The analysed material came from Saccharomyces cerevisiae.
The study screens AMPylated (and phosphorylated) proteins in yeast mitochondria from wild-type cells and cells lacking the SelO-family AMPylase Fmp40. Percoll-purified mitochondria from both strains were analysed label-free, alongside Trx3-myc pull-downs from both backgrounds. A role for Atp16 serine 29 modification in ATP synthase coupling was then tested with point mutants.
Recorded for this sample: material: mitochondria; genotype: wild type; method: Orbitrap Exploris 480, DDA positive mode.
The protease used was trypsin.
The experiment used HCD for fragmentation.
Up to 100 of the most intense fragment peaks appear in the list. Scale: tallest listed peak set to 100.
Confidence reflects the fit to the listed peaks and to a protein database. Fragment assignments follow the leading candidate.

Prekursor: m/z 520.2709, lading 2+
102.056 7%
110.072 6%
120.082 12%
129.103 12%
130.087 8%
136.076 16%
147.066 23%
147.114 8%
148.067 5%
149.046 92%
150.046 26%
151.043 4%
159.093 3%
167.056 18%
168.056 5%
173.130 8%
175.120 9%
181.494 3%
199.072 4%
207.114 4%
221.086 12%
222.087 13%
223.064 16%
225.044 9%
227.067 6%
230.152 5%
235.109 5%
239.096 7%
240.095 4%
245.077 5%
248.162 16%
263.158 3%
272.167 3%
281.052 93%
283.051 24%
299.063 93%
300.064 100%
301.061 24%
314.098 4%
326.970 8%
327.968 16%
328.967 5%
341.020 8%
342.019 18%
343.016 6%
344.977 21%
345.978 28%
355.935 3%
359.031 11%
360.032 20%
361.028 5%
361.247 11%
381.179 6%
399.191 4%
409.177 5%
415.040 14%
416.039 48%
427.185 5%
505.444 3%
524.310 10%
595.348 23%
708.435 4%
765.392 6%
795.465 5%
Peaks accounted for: {"147.11": "y1", "248.16": "y2", "361.25": "y3", "524.31": "y4", "595.35": "y5", "708.44": "y6", "795.47": "y7", "245.08": "b2", "129.10": "y1-H2O", "130.09": "y1-NH3", "230.15": "y2-H2O", "227.07": "b2-H2O", "314.10": "b3-H2O", "427.19": "b4-H2O", "102.06": "a1", "136.08": "immonium Y"}
Best candidate: EDSLAYLTK, 0.90
PTMs: none
Calculated mass: 1038.5233 Da
Mass error: +3.8 ppm
Bond coverage: 7 of 8
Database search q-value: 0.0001